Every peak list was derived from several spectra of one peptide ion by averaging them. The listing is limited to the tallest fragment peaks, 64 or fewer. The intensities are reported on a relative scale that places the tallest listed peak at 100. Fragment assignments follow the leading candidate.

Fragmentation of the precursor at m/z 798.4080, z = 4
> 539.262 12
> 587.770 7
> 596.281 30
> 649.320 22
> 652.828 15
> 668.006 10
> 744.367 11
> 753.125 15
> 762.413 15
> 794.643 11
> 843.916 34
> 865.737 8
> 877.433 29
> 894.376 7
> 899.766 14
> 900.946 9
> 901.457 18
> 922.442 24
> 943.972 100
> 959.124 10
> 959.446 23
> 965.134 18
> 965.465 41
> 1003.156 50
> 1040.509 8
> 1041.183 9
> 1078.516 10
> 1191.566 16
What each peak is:
mz,ion
649.320,y5
762.413,y6
877.433,y7
843.916,y14++
943.972,y16++
865.737,y22+++
922.442,y24+++
965.134,y25+++
1040.509,y27+++
539.262,b10++
1191.566,b11
596.281,b11++
652.828,b12++
587.770,b11-NH3++
744.367,b14-NH3++
965.465,y25+++ iso1
Candidate: ALLQAVHNDDNISLFGHHFAIDLLTC[+57.0215]QK - highly likely
Formula: C142H220N40O42S | Bonds covered: 11 of 27 | Order not fixed by the main ion series: A5-V6, H7-D10, S13-L14, F15-I21, L24-K28

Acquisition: Sample organism: Zea mays. The method of fragmentation was CID.